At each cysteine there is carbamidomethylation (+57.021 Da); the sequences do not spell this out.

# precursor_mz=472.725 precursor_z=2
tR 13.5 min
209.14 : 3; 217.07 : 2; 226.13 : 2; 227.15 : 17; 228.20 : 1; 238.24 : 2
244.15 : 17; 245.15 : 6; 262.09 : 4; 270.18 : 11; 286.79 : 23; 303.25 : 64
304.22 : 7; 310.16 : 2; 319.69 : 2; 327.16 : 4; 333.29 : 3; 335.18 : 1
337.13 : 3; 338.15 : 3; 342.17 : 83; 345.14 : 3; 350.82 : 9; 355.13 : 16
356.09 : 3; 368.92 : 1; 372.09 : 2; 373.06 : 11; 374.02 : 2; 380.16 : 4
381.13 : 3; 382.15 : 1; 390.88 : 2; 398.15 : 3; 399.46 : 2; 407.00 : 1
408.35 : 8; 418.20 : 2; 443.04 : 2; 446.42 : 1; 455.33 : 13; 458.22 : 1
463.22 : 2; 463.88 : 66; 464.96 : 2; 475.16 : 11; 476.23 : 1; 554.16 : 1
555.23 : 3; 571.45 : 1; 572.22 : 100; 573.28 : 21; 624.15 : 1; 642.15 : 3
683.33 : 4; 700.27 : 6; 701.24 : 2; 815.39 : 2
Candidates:
1. EDQPGDKR (prob. 99%)
Bond coverage: 6 of 7; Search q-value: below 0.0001; From protein: Dimodular nonribosomal peptide synthase (dhbF, P45745)
Assigned peaks: {"a2": 217.07, "y5^2+": 286.79, "y2": 303.25, "a3": 345.14, "y6^2+": 350.82, "b3-18": 355.13, "b3": 373.06, "b3 isotope": 374.02, "y3": 418.20, "precursor-18^2+": 463.88, "y4": 475.16, "y4 isotope": 476.23, "y5-17": 555.23, "y5": 572.22, "y5 isotope": 573.28, "b6": 642.15, "y6-17": 683.33, "y6": 700.27, "y6 isotope": 701.24, "y7": 815.39}

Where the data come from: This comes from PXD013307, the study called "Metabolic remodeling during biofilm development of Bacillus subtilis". Sample organism: Bacillus subtilis subsp. subtilis NCIB 3610 = ATCC 6051 = DSM 10. Digestion: trypsin. The fragmentation method was HCD. Fragment masses are of low resolution, good to about 0.5 m/z.